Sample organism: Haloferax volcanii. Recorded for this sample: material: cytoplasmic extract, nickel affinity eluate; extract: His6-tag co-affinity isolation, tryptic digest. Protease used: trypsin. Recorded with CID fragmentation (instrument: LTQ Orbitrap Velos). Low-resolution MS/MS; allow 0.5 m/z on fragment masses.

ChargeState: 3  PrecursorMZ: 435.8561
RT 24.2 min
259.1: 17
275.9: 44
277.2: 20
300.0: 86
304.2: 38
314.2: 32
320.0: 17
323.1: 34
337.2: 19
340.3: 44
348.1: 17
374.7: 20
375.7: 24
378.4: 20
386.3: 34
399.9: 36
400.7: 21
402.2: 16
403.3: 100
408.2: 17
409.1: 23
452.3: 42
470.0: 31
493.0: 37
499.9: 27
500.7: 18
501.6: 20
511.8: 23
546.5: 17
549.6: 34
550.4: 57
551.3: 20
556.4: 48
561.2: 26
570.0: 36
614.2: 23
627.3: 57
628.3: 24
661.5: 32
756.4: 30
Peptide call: THMDAAEM(ox)VER (confidence 0.99)
Molecular formula: C51H84N16O20S2 | Calculated mass: 1304.5489 Da | Precursor mass error: -1.9 ppm | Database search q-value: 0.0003 | From protein: HD domain-containing protein (FQA18_16335, A0A558G785)
Interpreted peaks:
ion	m/z
y4++	275.9
y2+	304.2
b6++	314.2
y5++	340.3
y6++	375.7
y3+	403.3
b8++	452.3
y4+	550.4
y4+ isotope	551.3
b5+	556.4
b6+	627.3
b6+ isotope	628.3
b7+	756.4